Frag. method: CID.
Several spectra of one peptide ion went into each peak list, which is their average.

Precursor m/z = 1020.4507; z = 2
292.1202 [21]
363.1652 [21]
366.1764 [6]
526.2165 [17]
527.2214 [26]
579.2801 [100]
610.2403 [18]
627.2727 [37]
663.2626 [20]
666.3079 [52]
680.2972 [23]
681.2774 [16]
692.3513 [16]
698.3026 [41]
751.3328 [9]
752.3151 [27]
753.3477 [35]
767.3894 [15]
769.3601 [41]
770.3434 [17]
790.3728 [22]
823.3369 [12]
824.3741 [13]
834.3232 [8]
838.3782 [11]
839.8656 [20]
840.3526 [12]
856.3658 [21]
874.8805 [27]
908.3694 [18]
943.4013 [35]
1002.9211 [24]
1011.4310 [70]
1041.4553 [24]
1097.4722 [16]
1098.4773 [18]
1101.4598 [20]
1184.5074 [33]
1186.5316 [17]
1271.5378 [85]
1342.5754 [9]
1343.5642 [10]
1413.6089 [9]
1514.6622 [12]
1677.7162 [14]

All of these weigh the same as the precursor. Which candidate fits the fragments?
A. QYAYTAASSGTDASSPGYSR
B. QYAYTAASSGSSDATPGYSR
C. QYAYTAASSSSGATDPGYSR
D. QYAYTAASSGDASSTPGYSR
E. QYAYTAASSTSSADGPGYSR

Candidate A.

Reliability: 0.99
Ions assigned: b2 at 292.1202, b3 at 363.1652, b4 at 526.2165, y5 at 579.2801, b5-NH3 at 610.2403, b5 at 627.2727, y14-NH3++ at 663.2626, y6 at 666.3079, b6-H2O at 680.2972, b6-NH3 at 681.2774, b6 at 698.3026, b7-H2O at 751.3328, b7-NH3 at 752.3151, y7 at 753.3477, b7 at 769.3601, y8 at 824.3741, b8-H2O at 838.3782, b8 at 856.3658, y18++ at 874.8805, b9 at 943.4013, p-H2O++ at 1011.4310, y11 at 1097.4722, y11 M+1 at 1098.4773, b11 at 1101.4598, y12 at 1184.5074, y13 at 1271.5378, y14 at 1342.5754, y14 M+1 at 1343.5642, y15 at 1413.6089, y16 at 1514.6622, y17 at 1677.7162